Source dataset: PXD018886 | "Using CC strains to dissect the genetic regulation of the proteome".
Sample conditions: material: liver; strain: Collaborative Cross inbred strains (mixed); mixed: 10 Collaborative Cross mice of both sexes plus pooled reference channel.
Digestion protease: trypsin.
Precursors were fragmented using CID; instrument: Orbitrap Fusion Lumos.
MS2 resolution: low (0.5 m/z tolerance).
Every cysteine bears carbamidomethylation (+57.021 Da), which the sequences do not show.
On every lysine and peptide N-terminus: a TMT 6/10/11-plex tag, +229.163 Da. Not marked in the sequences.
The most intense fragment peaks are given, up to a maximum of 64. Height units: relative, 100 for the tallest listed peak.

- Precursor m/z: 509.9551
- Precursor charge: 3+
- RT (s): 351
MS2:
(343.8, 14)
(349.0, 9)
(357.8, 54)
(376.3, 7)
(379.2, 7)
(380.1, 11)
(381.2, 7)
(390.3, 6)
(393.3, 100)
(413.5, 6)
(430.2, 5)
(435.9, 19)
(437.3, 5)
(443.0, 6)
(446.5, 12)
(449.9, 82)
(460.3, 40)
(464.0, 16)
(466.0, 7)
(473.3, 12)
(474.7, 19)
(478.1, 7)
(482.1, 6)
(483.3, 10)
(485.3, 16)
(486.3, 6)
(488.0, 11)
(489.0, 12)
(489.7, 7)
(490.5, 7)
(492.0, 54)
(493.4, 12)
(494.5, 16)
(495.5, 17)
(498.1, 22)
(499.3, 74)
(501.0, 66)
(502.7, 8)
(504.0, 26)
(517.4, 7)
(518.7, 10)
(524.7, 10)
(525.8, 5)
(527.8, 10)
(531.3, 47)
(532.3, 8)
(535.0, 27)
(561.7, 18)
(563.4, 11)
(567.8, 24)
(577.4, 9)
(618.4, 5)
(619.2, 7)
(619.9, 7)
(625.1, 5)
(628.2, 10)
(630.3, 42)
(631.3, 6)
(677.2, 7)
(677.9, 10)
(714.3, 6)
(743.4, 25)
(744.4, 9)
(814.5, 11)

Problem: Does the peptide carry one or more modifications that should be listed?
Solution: No, none.

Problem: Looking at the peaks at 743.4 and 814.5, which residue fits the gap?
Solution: For a gap of 71.1, the match is alanine (A), with residue mass 71.0.

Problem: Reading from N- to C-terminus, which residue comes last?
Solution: Residue: arginine (R).

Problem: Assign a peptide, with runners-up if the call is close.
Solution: {"PYSHALVAGIDR": "99%"}

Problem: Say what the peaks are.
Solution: 357.8 b4^2, 393.3 b5^2, 449.9 b6^2, 460.3 y4, 499.3 b7^2, 531.3 y5, 532.3 y5 13C, 535.0 b8^2, 563.4 b9^2, 577.4 b3, 619.9 b10^2, 630.3 y6, 631.3 y6 13C, 714.3 b4, 743.4 y7, 744.4 y7 13C, 814.5 y8

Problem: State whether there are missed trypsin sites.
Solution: It has none.